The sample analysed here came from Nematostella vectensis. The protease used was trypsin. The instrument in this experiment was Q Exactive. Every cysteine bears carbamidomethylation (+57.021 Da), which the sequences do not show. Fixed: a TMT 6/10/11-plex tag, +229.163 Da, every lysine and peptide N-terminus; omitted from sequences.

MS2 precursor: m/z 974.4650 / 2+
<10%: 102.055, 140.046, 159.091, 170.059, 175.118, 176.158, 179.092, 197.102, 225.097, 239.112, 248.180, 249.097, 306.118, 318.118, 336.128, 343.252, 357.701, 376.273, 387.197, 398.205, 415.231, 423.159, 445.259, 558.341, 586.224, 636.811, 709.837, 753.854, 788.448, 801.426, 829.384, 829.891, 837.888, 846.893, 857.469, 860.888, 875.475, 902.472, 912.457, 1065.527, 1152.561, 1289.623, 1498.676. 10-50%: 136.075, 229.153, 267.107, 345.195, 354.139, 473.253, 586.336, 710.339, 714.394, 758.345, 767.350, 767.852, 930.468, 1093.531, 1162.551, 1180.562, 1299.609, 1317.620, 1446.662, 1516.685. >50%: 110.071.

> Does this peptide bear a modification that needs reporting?
Modifications to report: none.

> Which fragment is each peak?
y2 +PI (229.153); y3 +W (415.231); b1 +D (345.195); b2 +Q (473.253); b3 +I (586.336); b4 +Q (714.394); b5 +S (801.426); b6 +E (930.468); b7 +Y (1093.531); b8 +S (1180.562); b9 +H (1317.620); b10 +E (1446.662); b11++ +S (767.350); b6-H2O (912.457); b8-H2O (1162.551); b9-H2O (1299.609); b11-H2O++ (758.345); a2 (445.259); a3 (558.341); a6 (902.472); a8 (1152.561); a9 (1289.623); int SH-CO (197.102); int SH (225.097); int HE-CO (239.112); int HE-H2O (249.097); int HE (267.107); int SHE-H2O (336.128); int SHE (354.139); Imm-E (102.055); Imm-H (110.071); Imm-Y (136.075); Imm-W (159.091)

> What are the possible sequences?
DQIQSEYSHESWPI
Est. probability: 99%

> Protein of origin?
Lethal giant larvae homologue 2 domain-containing protein (NEMVEDRAFT_v1g85009, A7RKR7), residues 406 to 419.

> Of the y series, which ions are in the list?
y2 and y3.

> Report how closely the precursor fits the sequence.
A theoretical m/z of 974.4679 puts the error at -3.0 ppm.

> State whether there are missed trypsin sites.
No.